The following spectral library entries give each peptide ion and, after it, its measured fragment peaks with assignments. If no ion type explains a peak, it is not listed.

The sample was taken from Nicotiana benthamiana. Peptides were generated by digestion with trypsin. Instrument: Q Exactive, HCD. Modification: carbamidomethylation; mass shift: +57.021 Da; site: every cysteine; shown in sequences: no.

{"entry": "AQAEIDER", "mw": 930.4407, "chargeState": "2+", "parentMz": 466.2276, "moz": [158.091, 172.108, 173.091, 175.119, 183.076, 200.103, 201.086, 217.081, 229.117, 245.077, 254.114, 271.140, 286.149, 287.135, 304.161, 358.160, 401.181, 402.162, 419.189, 421.704, 515.246, 532.273, 643.303, 661.315, 714.340, 732.352, 843.385], "intensity": [26, 45, 14, 140, 257, 334, 25, 23, 12, 18, 11, 56, 14, 16, 504, 12, 13, 17, 104, 67, 14, 150, 25, 182, 13, 999, 185], "assignment": ["y1-NH3", "a2", "internal AE-CO", "y1", "b2-NH3", "b2", "internal AE", "internal DE-CO", "internal ID", "internal DE", "b3-NH3", "b3", "y2-H2O", "y2-NH3", "y2", "internal EID", "y3-H2O", "y3-NH3", "y3", "y7-H2O^2", "y4-NH3", "y4", "y5-H2O", "y5", "y6-H2O", "y6", "y7-NH3"]}
Confidence: 99%

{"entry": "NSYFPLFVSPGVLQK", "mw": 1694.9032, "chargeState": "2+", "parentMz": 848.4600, "moz": [174.087, 183.149, 202.082, 211.144, 242.149, 337.151, 347.134, 348.120, 358.212, 365.144, 367.234, 388.254, 408.188, 457.282, 495.292, 512.215, 592.858, 641.397, 666.390, 728.428, 827.497, 974.566, 1087.660, 1184.701, 1331.776], "intensity": [66, 109, 217, 104, 48, 88, 250, 42, 118, 879, 42, 73, 52, 63, 54, 73, 89, 565, 58, 467, 237, 306, 98, 999, 159], "assignment": ["a2", "internal PL-CO", "b2", "internal PL", "internal LQ", "a3", "b3-H2O", "b3-NH3", "internal FPL", "b3", "internal PGVL", "y3", "internal YFP", "internal PLFV", "internal PGVLQ", "b4", "y11^2", "y6", "y12^2", "y7", "y8", "y9", "y10", "y11", "y12"]}
Confidence: 99%